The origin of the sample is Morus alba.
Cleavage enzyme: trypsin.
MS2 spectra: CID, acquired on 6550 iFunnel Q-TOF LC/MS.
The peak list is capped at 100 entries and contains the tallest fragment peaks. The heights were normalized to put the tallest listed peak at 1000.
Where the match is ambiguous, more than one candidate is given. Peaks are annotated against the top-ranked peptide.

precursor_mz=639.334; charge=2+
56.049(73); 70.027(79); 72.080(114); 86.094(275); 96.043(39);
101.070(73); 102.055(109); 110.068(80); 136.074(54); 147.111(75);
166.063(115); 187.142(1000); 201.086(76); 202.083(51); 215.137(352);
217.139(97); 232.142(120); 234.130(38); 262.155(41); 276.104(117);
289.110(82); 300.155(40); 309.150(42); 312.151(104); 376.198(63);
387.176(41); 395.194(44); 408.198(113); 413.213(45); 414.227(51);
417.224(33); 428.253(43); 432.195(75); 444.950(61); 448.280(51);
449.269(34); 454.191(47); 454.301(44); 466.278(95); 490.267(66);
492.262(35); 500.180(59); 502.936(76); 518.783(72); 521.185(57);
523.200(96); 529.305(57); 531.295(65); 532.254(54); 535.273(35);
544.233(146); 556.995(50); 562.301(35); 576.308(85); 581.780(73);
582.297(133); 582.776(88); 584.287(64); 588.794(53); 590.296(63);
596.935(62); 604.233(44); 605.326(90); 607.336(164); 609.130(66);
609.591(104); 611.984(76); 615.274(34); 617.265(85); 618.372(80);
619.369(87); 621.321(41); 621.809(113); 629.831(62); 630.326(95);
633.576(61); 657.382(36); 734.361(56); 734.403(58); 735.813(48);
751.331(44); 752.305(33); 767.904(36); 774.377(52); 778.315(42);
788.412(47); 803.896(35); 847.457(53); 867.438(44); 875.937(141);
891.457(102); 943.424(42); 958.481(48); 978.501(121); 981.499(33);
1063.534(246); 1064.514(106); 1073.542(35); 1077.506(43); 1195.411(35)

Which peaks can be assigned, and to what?
262.155 -> y2 | 605.326 -> y5 | 734.361 -> y6 | 847.457 -> y7 | 1063.534 -> y9 | 215.137 -> b2 | 774.377 -> b7 | 958.481 -> y8-18 | 187.142 -> a2 | 630.326 -> precursor-18(2+) | 86.094 -> imm(L/I) | 102.055 -> imm(E)

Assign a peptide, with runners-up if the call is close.
#1 TISELETELSR [firm, 99%]

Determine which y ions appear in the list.
y2, y5, y6, y7 and y9.

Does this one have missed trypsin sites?
No missed cleavages.

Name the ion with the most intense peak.
Peak at m/z 187.142, assigned a2: the first 2 residues (TI), charge 1+, minus CO.

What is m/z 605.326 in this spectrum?
m/z 605.326 is due to y5, that is, the last 5 residues (TELSR), charge 1+.